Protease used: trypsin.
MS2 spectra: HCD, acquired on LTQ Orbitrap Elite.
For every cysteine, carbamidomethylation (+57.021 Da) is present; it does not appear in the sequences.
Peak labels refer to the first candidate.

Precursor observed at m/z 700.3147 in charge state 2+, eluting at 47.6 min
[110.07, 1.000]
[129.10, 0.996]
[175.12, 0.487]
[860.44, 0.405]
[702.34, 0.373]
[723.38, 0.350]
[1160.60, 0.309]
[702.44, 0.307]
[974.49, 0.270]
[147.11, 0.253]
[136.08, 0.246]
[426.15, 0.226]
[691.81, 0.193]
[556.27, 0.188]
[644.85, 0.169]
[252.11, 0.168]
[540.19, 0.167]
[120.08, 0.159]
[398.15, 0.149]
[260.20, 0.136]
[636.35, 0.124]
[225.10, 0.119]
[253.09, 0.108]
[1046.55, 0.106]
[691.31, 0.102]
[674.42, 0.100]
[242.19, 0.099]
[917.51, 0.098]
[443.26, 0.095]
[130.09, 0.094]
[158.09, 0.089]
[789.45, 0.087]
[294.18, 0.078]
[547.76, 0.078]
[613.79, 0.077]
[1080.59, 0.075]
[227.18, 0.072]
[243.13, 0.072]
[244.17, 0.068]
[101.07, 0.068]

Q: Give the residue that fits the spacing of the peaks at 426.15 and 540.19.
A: The step is 114.04; asparagine (N) has residue mass 114.04 and matches it.

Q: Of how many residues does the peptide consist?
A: It has 11 residues.

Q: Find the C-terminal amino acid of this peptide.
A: That is arginine (R).

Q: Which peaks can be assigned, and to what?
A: [(110.07, "H immonium"), (120.08, "F immonium"), (158.09, "y1-17"), (175.12, "y1"), (225.10, "int HS"), (252.11, "int HN"), (253.09, "int DH"), (398.15, "a3"), (426.15, "b3"), (540.19, "b4"), (547.76, "y9-17(2+)"), (556.27, "y9(2+)"), (613.79, "y10(2+)"), (636.35, "y5"), (691.31, "precursor-18(2+)"), (691.81, "precursor-17(2+)"), (723.38, "y6"), (860.44, "y7"), (974.49, "y8")]

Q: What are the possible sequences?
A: {"[Acetyl]-MDHNHSSNLFR": "firm, 99%"}